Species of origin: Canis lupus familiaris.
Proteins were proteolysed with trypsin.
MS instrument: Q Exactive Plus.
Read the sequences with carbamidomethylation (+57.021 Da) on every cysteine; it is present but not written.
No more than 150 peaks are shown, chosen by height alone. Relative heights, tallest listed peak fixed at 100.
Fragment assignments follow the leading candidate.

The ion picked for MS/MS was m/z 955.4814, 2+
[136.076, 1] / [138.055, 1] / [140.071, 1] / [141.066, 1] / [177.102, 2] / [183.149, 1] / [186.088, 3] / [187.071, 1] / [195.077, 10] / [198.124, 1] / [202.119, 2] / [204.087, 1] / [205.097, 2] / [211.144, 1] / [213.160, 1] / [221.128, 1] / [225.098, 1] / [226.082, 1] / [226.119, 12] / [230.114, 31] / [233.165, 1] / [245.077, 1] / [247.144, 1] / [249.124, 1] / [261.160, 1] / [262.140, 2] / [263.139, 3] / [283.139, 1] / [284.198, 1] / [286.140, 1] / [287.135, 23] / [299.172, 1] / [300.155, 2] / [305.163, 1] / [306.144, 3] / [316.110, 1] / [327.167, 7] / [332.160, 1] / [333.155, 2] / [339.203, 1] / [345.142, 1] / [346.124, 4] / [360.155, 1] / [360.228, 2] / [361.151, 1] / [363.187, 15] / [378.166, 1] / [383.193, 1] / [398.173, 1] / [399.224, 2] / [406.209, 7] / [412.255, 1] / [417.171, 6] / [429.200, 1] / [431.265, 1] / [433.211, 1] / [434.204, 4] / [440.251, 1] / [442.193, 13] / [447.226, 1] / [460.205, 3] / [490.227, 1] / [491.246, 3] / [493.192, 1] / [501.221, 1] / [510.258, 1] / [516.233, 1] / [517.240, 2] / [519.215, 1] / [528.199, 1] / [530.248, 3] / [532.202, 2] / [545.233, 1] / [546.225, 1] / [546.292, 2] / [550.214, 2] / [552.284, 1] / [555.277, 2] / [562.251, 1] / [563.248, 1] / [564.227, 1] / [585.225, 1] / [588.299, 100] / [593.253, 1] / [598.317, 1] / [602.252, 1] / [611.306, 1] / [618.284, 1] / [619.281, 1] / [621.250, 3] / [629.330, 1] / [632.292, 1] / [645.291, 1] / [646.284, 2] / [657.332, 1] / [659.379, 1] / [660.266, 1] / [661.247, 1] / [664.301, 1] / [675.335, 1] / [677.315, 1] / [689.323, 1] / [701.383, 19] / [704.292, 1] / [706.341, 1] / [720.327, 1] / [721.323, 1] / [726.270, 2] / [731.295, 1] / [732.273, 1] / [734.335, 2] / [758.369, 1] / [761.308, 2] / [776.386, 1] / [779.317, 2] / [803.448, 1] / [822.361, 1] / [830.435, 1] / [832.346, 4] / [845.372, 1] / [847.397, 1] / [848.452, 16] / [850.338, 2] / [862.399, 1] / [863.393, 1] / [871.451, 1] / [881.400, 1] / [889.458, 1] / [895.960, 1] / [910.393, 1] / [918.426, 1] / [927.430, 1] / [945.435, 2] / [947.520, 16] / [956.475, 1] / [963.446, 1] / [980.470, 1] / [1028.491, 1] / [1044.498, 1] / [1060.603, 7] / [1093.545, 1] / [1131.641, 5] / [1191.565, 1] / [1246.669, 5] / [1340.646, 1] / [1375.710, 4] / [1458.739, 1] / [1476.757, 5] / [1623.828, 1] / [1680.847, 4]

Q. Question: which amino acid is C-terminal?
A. It is lysine (K).

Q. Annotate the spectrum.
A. 262.14 y2 +DK, 363.19 y3 +T, 491.25 y4 +Q, 588.30 y5 +P, 701.38 y6 +L, 848.45 y7 +F, 947.52 y8 +V, 1060.60 y9 +I, 1131.64 y10 +A, 1246.67 y11 +D, 1375.71 y12 +E, 1476.76 y13 +T, 1623.83 y14 +F, 1680.85 y15 +G, 230.11 b2 +TQ, 287.14 b3 +G, 434.20 b4 +F, 779.32 b7 +TED, 963.45 b9 +AI, 830.44 y7-H2O, 1458.74 y13-H2O, 895.96 y16-H2O++, 517.24 b5-H2O, 646.28 b6-H2O, 761.31 b7-H2O, 832.35 b8-H2O, 945.44 b9-H2O, 1044.50 b10-H2O, 1191.57 b11-H2O, 202.12 a2, 406.21 a4, 177.10 internal GF-CO, 183.15 internal LP-CO, 186.09 internal QG, 187.07 internal DA, 198.12 internal PQ-CO, 205.10 internal GF, 211.14 internal LP, 213.16 internal IV, 221.13 internal FT-CO, 226.12 internal PQ, 233.17 internal FL-CO, 245.08 internal ED, 247.14 internal VF, 249.12 internal FT, 261.16 internal FL, 284.20 internal AIV, 300.16 internal DAI, 306.14 internal GFT, 327.17 internal PQT, 333.16 internal QGF, 339.20 internal LPQ, 345.14 internal QTD, 346.12 internal TED, 360.16 internal FTE-H2O, 360.23 internal IVF, 378.17 internal FTE, 399.22 internal DAIV, 429.20 internal EDAI, 431.27 internal AIVF, 440.25 internal LPQT, 442.19 internal PQTD, 493.19 internal FTED

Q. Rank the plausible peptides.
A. TQGFTEDAIVFLPQTDK, high, 99%